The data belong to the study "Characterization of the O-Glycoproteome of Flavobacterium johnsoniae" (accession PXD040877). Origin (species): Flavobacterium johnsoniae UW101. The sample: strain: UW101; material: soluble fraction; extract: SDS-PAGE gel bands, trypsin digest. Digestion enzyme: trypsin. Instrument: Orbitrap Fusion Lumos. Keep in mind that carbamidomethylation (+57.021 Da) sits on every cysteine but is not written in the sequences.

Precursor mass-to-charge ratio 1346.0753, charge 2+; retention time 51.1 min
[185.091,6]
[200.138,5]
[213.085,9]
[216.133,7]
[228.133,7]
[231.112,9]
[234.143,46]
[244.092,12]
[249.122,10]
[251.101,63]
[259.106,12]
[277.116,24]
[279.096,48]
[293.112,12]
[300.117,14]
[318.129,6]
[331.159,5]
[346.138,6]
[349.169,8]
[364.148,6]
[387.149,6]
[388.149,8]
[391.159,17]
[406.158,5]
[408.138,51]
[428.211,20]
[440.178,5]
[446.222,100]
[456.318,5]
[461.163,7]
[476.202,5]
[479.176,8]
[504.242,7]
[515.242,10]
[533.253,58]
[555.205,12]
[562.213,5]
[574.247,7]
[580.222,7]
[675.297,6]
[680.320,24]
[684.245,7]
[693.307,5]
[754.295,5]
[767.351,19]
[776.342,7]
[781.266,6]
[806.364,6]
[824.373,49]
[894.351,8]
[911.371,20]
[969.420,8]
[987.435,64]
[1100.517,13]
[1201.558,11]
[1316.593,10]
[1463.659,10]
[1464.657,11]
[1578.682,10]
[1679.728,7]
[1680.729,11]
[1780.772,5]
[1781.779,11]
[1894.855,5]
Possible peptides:
1) DYEFENLTTDFDTIYGSFSPDSK - 99%
Modifications: none
Chemical formula: C121H167N25O45
Precursor error: -7.0 ppm
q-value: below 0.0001
Peak annotations:
mz,ion
185.091,int. SP
200.138,int. NL-CO
213.085,int. PD
216.133,y2-H2O
228.133,int. NL
234.143,y2
244.092,int. EN
249.122,int. EF-CO
251.101,a2
259.106,int. EF-H2O
277.116,int. EF
279.096,b2
293.112,int. YE
300.117,int. SPD
318.129,int. TTD
331.159,y3-H2O
346.138,int. TDF-H2O
349.169,y3
364.148,int. TDF
387.149,int. SPDS
388.149,int. EFE-H2O
391.159,int. FEN
406.158,int. EFE
408.138,b3
428.211,y4-H2O
440.178,int. YEF
446.222,y4
479.176,int. TDFD
504.242,int. FENL
515.242,y5-H2O
533.253,y5
555.205,b4
680.320,y6
684.245,b5
767.351,y7
781.266,b6-NH3
806.364,y8-H2O
824.373,y8
894.351,b7-NH3
911.371,b7
969.420,y9-H2O
987.435,y9
1100.517,y10
1201.558,y11
1316.593,y12
1463.659,y13
1464.657,y13 iso1
1578.682,y14
1679.728,y15
1680.729,y15 iso1
1780.772,y16